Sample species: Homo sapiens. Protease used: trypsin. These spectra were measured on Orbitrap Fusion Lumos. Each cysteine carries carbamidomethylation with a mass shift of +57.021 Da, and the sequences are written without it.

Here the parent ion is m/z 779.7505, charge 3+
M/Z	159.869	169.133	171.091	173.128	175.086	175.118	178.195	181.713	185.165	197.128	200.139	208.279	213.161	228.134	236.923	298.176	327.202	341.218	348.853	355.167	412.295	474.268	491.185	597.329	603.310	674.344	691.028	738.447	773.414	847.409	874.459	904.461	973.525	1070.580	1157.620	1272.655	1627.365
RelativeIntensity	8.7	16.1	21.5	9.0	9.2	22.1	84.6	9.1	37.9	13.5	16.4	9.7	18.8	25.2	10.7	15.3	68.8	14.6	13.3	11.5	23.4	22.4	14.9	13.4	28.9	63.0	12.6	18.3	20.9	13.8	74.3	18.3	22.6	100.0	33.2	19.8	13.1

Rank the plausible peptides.
VINIINAAQENSPVTVAEALDR
Confidence: very strong, 99%
Other contenders: none

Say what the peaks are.
169.133 int(PV-CO) | 175.118 y1 | 185.165 a2 | 197.128 int(PV) | 200.139 int(IN-CO) | 213.161 b2 | 228.134 int(IN) | 298.176 int(PVT) | 327.202 b3 | 341.218 int(INI) | 474.268 y4 | 603.310 y5 | 674.344 y6 | 738.447 b7 | 773.414 y7 | 874.459 y8 | 973.525 y9 | 1070.580 y10 | 1157.620 y11

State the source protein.
High affinity cAMP-specific and IBMX-insensitive 3',5'-cyclic phosphodiesterase 8B (PDE8B, O95263), residues 456 to 477.

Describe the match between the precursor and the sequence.
Calculation gives m/z 779.7518, hence an error of -1.7 ppm.

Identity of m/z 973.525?
m/z: 973.525 | Ion: y9 | Description: the last 9 residues (VTVAEALDR), charge 1+

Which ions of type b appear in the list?
b2, b3 and b7.